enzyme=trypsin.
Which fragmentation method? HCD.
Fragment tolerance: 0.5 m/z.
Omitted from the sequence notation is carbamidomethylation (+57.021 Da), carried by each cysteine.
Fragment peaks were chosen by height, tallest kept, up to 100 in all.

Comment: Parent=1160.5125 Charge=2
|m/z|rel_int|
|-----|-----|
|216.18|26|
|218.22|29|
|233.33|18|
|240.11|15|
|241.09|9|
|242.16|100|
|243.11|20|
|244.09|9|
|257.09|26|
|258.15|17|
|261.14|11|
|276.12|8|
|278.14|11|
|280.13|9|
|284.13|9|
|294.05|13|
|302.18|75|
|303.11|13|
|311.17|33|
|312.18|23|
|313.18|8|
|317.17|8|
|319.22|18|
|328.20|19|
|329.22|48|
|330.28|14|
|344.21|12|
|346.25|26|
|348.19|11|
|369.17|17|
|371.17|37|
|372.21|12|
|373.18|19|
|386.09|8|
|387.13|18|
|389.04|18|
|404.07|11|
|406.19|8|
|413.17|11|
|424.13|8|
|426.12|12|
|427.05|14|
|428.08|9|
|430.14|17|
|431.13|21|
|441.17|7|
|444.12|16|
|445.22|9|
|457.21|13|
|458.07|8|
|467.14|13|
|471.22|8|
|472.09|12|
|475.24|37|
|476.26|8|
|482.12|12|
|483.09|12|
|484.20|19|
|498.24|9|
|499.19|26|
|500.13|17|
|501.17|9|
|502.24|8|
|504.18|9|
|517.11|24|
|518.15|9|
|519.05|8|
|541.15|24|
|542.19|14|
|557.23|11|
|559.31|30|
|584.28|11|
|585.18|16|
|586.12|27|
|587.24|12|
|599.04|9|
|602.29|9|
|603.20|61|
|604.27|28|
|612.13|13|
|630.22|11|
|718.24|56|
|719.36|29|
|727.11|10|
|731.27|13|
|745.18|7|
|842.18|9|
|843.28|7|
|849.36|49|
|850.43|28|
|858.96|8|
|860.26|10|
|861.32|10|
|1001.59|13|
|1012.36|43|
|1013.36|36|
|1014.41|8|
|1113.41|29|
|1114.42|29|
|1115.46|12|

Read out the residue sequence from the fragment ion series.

From precursor m/z 1160.5125 and charge 2+, the neutral mass comes to 2319.010 Da.

Reading from the C-terminal end, the y series starts at water plus a proton (19.018):
y2 218.22: +199.20 = a gap (could be A + K/Q, in either order)
y3 346.25: +128.03 = K/Q
y4 475.24: +128.99 = E
y5 603.20: +127.96 = K/Q
y6 718.24: +115.04 = D
y7 849.36: +131.12 = M
y8 1012.36: +163.00 = Y
y9 1113.41: +101.05 = T
Last y -> MH+ (whole peptide): 1206.61 = a gap that this step does not resolve

b ladder, starting at 1.007 for a proton, read from the N-terminus:
b? 302.18: +301.17 = a gap (could be D + W, in either order)
b? 430.14: +127.96 = K/Q
b? 517.11: +86.97 = S
b? 630.22: +113.11 = L/I
b? 745.18: +114.96 = D
b? 860.26: +115.08 = D

Between the cleavages of b 860.26 and y 1113.41, by the precursor mass: 347.36 = a gap that this step does not resolve

These singly charged ions give only part of the sequence: [301.17 Da](K/Q)SLDD[347.36 Da]TYMD(K/Q)E(K/Q)[199.20 Da]. Leu and Ile weigh the same, so both are written L.

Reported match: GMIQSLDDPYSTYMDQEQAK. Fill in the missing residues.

Gap 301.17 -> GMI (301.146)
Gap 347.36 -> PYS (347.148)
Gap 199.20 -> AK (199.132)
Whole peptide: calculated 2319.004 Da, measured 2319.010.

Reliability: almost certain, 99%
Explained peaks:
  218.22 y2
  346.25 y3
  475.24 y4
  603.20 y5
  718.24 y6
  849.36 y7
  1012.36 y8
  1113.41 y9
  302.18 b3
  430.14 b4
  517.11 b5
  630.22 b6
  745.18 b7
  860.26 b8
  328.20 y3-H2O
  284.13 b3-H2O
  413.17 b4-NH3
  499.19 b5-H2O
  602.29 a6
  476.26 y4 M+1
  518.15 b5 M+1
  604.27 y5 M+1
  719.36 y6 M+1
  850.43 y7 M+1